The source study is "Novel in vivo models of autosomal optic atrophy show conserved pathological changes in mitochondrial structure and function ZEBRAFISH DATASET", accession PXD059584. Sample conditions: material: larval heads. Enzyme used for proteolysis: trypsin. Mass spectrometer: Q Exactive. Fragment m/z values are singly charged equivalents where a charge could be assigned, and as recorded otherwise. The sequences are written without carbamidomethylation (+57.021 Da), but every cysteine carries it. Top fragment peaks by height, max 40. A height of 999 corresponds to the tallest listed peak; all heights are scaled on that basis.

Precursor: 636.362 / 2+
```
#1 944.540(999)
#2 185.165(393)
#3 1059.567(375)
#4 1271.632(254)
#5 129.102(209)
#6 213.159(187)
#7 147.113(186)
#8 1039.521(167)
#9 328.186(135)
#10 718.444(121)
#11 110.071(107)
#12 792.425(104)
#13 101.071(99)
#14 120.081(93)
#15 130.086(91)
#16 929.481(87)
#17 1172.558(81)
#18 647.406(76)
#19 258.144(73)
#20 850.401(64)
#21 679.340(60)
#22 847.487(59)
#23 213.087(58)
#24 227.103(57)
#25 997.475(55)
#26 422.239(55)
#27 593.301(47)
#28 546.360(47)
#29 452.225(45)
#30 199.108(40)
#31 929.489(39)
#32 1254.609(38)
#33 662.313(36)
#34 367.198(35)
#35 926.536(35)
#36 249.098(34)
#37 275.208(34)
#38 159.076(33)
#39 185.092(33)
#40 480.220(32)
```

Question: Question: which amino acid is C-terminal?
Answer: Lysine, symbol K.

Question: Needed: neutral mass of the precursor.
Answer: By the relation M = (m/z − 1.00728) × 2, M is 1270.709 Da.

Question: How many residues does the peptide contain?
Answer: 12 residues in total.

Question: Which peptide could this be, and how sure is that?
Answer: VLDPEATGTIKK (99%)

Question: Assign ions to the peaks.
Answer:
y1-H2O	129.102
y1-NH3	130.086
y1	147.113
int(TG)	159.076
int(DP-CO)	185.092
a2	185.165
int(PE-CO)	199.108
int(DP)	213.087
b2	213.159
int(PE)	227.103
y2	275.208
b3	328.186
y5	546.360
y6	647.406
y7	718.444
y8	847.487
y9-H2O	926.536
y9	944.540
y10	1059.567

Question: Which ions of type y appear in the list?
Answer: y1, y2, y5, y6, y7, y8, y9 and y10.

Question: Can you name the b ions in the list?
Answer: b2 and b3.

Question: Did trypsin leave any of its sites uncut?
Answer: 1, C-terminal to K11.